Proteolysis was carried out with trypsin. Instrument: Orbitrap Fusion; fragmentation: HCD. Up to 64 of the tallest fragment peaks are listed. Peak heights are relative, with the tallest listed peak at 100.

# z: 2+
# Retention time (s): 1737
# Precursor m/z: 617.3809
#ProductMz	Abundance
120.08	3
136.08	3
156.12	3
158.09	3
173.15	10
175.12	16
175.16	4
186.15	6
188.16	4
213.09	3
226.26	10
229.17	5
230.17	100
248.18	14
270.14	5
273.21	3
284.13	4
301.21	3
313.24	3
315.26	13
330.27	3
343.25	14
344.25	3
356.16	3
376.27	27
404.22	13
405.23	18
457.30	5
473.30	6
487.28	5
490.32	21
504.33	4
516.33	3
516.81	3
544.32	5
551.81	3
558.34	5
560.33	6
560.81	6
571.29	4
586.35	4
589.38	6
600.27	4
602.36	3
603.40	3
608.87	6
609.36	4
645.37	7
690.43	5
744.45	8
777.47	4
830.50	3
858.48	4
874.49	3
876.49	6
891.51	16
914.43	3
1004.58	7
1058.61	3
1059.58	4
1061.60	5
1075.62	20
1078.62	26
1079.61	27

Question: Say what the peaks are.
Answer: y1 +K[+229.1629] = 376.27, y2 +N = 490.32, y3 +V = 589.38, y4 +T = 690.43, y5 +S = 777.47, y6 +N = 891.51, b1 +[+229.1629]-I = 343.25, b2 +N = 457.30, b3 +S = 544.32, b4 +T = 645.37, b5 +V = 744.45, b6 +N = 858.48, y2-NH3 = 473.30, y6-NH3 = 874.49, a1 = 315.26, a3 = 516.33, p-NH3^2 = 608.87, cleaved tag = 230.17

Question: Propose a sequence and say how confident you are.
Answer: [+229.1629]-INSTVNK[+229.1629] (confident)

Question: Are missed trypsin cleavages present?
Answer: It has none.